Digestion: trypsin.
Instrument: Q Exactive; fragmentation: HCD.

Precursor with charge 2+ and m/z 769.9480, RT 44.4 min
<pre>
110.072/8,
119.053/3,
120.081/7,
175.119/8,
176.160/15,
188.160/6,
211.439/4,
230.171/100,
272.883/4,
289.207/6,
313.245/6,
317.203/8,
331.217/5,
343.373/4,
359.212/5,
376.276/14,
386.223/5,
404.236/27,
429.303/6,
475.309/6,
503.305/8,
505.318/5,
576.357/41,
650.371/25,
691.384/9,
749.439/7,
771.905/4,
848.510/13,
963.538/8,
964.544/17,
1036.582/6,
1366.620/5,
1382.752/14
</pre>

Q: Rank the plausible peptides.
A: (+229.16)-SSVFVVDAK(+229.16)E
Match confidence: 99%

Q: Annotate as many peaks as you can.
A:
- 230.171: whole tag
- 576.357: y3
- 404.236: b2
- 650.371: b4
- 848.510: b6
- 691.384: y4
- 317.203: b1
- 963.538: b7
- 503.305: b3
- 749.439: b5
- 120.081: Imm-F
- 429.303: int(AK(+229.16))
- 1036.582: y7
- 475.309: a3
- 289.207: a1
- 505.318: y2
- 386.223: b2-H2O

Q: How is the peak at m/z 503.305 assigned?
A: The identity of the m/z 503.305 peak is b3: the first 3 residues (SSV), charge 1+.